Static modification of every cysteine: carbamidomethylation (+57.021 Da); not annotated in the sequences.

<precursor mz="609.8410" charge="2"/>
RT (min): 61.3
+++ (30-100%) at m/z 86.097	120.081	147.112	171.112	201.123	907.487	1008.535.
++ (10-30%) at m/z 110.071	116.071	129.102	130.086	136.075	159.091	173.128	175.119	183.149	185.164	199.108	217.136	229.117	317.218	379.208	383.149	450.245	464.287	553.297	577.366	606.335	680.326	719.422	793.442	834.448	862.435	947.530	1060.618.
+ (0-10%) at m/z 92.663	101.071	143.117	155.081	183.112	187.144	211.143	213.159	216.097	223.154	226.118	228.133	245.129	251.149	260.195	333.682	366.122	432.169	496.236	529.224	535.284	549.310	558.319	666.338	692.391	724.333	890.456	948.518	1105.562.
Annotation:
y1: 147.11
y2: 260.20
y3: 317.22
y4: 464.29
y5: 577.37
y6: 692.39
y7: 793.44
y8: 907.49
y9: 1008.54
y10 2+: 553.30
b2: 211.14
y1-H2O: 129.10
y1-NH3: 130.09
y8-NH3: 890.46
a2: 183.15
internal GL-CO: 143.12
internal GL: 171.11
internal PT: 199.11
internal DI-CO: 201.12
internal TN: 216.10
internal DI: 229.12
internal TNTD: 432.17
internal PTNTD: 529.22
imm L/I: 86.10
imm F: 120.08
Candidate sequences:
  LPTNTDIFGLK - very high
Modifications: none | Elemental formula: C56H91N13O17 | Mass error: +1.5 ppm | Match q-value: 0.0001 | Protein match: BPI fold-containing family A member 2 (BPIFA2, Q96DR5) | Protein positions: 93-103 | Taxon: Homo sapiens | Specificity: one end was not made by the enzyme | Residues the ladder does not order: none

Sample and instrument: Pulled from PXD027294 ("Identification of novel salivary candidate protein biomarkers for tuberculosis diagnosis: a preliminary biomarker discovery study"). Organism of origin: Homo sapiens. Saliva from people presenting with symptoms suggestive of tuberculosis was profiled by label-free shotgun proteomics to find candidate diagnostic protein biomarkers. Eleven confirmed TB cases were age-matched with eleven patients with other respiratory diseases, and pooled TB and non-TB samples were also run. Sample details: material: saliva. Proteolysis was carried out with trypsin. Acquisition details: instrument Q Exactive, fragmentation HCD.